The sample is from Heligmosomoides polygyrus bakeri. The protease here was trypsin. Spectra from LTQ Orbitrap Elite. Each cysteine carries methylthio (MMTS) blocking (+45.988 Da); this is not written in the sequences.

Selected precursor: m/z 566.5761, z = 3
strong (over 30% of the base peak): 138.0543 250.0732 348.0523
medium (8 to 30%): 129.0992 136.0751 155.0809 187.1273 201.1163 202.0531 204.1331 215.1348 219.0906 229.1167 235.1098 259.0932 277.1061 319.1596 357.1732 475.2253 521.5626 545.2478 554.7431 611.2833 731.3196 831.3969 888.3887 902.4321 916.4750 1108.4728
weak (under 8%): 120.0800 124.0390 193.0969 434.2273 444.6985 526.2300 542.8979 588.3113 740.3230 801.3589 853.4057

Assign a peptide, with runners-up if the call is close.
{"AM[Oxidation]EELGYSDMHVDGK": "very high, 99%"}

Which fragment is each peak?
545.2478 precursor-CH4SO 3+; 204.1331 y(2); 554.7431 y(10) 2+; 888.3887 y(8); 136.0751 Imm-Y; 1108.4728 y(10); 611.2833 y(11) 2+; 155.0809 b(2)-CH4SO; 731.3196 y(13)-H2O 2+; 319.1596 y(3); 740.3230 y(13) 2+; 444.6985 y(8) 2+; 801.3589 y(7); 526.2300 y(9) 2+; 542.8979 y(14) 3+